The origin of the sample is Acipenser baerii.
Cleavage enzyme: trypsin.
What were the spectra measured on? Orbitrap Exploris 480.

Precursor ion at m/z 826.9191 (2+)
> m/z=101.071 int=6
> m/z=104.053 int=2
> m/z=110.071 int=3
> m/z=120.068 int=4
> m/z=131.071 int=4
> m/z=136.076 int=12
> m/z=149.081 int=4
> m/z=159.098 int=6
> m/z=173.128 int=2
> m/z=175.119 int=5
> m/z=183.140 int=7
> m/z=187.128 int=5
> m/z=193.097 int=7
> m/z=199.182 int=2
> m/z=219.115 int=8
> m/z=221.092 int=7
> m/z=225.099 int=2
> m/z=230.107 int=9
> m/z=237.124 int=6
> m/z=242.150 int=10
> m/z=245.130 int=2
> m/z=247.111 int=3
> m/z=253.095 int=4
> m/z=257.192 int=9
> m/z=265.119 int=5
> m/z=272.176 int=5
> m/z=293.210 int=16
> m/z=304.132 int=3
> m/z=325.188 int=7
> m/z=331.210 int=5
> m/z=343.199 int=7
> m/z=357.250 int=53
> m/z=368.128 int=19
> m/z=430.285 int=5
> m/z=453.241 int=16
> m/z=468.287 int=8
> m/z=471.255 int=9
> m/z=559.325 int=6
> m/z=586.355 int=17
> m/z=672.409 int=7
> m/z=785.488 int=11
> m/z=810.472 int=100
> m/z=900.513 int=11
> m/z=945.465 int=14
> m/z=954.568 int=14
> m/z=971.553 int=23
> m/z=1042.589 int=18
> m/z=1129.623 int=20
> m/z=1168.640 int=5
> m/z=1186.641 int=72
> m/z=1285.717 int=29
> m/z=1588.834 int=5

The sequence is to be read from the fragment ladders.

For precursor m/z 826.9191 and charge 2+: neutral mass 1651.824 Da.

Series: y; read from: C-terminus; start: water plus a proton (19.018):
y1 175.119: +156.101 = R
y(n) 331.210: +156.091 = possibly R, or G + V
y(n) 559.325: +228.115 = possibly D + L/I, or E + V
y(n) 672.409: +113.084 = L/I
y(n) 785.488: +113.079 = L/I
y(n) 900.513: +115.025 = D
y(n) 971.553: +71.040 = A
y(n) 1042.589: +71.036 = A
y(n) 1129.623: +87.034 = S
y(n) 1186.641: +57.018 = G
y(n) 1285.717: +99.076 = V
From the last y ion to the whole peptide (MH+): 367.11 = a gap, not read here

b ions: N-terminus first, starting mass one proton (1.007):
b2 221.092: +220.085 = possibly G + Y
b3 368.128: +147.036 = M(+15.99)

Putting the steps together: <gap 220.085>M[Oxidation]VGSAADLL<gap 228.115><gap 156.091>R. This is not a full sequence. Any L could be I.

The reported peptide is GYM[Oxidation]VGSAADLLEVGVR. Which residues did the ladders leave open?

220.085: GY, 220.085 by calculation
228.115: EV, 228.111 by calculation
156.091: GV, 156.090 by calculation
Peptide mass: 1651.824 Da (calculated).

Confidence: 99%
Peak assignments:
mz,ion
175.119,y1
331.210,y3
559.325,y5
672.409,y6
785.488,y7
900.513,y8
971.553,y9
1042.589,y10
1129.623,y11
1186.641,y12
1285.717,y13
221.092,b2
368.128,b3
1168.640,y12-H2O
193.097,a2
219.115,int M[Oxidation]V-CO
247.111,int M[Oxidation]V
304.132,int M[Oxidation]VG
104.053,immonium M
136.076,immonium Y